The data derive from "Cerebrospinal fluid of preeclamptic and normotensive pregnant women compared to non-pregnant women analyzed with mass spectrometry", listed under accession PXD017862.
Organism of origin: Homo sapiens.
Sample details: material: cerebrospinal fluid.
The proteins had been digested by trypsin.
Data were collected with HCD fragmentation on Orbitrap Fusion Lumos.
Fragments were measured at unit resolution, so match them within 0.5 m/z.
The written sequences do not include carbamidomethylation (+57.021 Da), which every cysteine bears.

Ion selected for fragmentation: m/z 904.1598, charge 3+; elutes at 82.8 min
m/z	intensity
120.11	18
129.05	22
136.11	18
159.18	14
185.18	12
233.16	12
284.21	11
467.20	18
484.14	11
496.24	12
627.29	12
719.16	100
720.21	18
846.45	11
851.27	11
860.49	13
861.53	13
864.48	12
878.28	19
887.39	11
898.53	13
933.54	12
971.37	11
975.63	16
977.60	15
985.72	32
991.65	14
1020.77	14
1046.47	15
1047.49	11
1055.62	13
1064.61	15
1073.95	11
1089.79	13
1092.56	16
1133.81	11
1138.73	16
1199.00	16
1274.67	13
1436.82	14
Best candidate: PQQLPDGQSLPIPPVILAELGSDPTK
Probability: 0.60
Fragment annotation:
846.45 y8
1436.82 y14
719.16 y14++
467.20 b4
864.48 b8
1064.61 b10 +SL
1274.67 b12 +PI
129.05 y1-H2O
1046.47 b10-H2O
1073.95 y21++ or b21-H2O++
898.53 precursor-H2O+++
1047.49 b10-H2O isotope